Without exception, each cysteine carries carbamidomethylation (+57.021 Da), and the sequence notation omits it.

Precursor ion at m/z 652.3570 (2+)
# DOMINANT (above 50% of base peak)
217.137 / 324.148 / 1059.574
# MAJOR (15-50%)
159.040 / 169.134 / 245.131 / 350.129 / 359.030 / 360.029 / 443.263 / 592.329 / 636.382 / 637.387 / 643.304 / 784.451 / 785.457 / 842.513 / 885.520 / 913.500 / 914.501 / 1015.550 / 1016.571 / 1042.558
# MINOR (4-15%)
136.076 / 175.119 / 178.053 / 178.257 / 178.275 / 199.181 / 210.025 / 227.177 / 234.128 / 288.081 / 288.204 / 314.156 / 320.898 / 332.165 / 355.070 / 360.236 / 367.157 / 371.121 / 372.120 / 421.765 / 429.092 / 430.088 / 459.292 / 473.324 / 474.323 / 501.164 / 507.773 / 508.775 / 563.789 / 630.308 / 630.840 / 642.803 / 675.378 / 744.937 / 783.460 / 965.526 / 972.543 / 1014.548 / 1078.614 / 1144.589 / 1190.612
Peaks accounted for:
- 217.137: a2
- 1059.574: y9
- 885.520: y7
- 245.131: b2
- 443.263: y7++
- 1042.558: y9-NH3
- 972.543: y8
- 675.378: y5
- 332.165: b3
- 288.204: y2
- 175.119: y1
- 1190.612: y10
- 314.156: b3-H2O
Candidate: IMSSPLSK(carb)ELR [high]
Modifications: carbamylation on K8
Molecular formula: C55H98N16O18S
Theoretical neutral mass: 1302.6966 Da
Precursor mass error: +2.2 ppm
Share of listed intensity explained: 27%
Backbone bonds with an ion: 7 of 10

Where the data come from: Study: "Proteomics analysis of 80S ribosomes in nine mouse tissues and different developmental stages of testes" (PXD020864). The sample was sourced from Mus musculus. Experimental condition: material: testis; time: 4 weeks postnatal; extract: 80S ribosome (monosome) proteins. The proteins were cleaved with trypsin. For these measurements the instrument was Orbitrap Fusion Lumos and fragmentation was done by HCD.